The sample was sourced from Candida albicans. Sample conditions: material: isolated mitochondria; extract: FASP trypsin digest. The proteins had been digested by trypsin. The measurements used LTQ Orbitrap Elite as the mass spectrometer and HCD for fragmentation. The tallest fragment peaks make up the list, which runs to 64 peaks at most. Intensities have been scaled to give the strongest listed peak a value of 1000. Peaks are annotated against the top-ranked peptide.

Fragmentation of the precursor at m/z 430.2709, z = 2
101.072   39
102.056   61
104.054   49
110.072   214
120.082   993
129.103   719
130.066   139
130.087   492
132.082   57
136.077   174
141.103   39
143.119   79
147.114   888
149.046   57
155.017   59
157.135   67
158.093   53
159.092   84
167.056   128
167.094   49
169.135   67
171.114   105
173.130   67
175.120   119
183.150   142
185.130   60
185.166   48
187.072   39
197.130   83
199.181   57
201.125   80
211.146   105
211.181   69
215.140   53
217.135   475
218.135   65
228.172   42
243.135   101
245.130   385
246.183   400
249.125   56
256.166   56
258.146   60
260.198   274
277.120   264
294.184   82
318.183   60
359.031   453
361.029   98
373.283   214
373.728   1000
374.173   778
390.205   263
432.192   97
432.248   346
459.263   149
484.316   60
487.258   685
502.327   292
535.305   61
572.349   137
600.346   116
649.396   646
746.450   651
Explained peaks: 147.114: y1 +K, 260.198: y2 +L, 373.283: y3 +L, 502.327: y4 +E, 649.396: y5 +F, 746.450: y6 +P, 373.728: y6++, 211.146: b2 +IP, 487.258: b4 +FE, 600.346: b5 +L, 129.103: y1-H2O, 130.087: y1-NH3, 484.316: y4-H2O, 183.150: a2, 459.263: a4, 572.349: a5, 215.140: int EL-CO, 217.135: int PF-CO, 243.135: int EL, 245.130: int PF, 249.125: int FE-CO, 277.120: int FE, 374.173: int PFE, 390.205: int FEL, 102.056: Imm-E, 120.082: Imm-F
Call: IPFELLK - 99%
Calculated monoisotopic mass: 858.5215 Da | Intensity explained: 72% | Bond coverage: 6 of 6 | Protein: Dsl1p (DSL1, A0A1D8PTD9) | Position in protein: 416-422 | Observed mass: 858.527 Da | Order not fixed by the main ion series: none